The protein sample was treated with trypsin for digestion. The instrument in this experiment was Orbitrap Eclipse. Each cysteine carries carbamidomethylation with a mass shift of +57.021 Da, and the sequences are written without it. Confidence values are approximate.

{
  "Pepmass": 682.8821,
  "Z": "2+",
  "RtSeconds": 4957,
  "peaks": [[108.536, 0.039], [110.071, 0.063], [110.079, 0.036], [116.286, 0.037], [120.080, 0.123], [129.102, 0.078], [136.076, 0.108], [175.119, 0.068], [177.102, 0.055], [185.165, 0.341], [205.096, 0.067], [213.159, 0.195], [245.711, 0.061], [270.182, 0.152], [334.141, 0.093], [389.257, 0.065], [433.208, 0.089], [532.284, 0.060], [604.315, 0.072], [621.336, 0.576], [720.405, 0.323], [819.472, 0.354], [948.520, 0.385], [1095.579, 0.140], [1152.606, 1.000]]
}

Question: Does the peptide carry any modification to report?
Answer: No reportable modification.

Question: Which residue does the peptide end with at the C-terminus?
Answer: R = arginine.

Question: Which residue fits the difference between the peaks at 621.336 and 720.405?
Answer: The gap amounts to 99.069; the matching residue is valine (V) at residue mass 99.068.

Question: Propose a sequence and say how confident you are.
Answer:
- IVGFEVVPYSVR	99%

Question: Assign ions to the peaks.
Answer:
120.080 → immonium F
136.076 → immonium Y
175.119 → y1
177.102 → int GF-CO
185.165 → a2
205.096 → int GF
213.159 → b2
270.182 → b3
334.141 → int GFE
433.208 → int VGFE
604.315 → y5-NH3
621.336 → y5
720.405 → y6
819.472 → y7
948.520 → y8
1095.579 → y9
1152.606 → y10

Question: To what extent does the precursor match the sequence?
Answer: Expected m/z 682.8823; deviation -0.2 ppm.

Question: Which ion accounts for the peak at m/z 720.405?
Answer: Ion y6 is the peak at m/z 720.405: the last 6 residues (VPYSVR), charge 1+.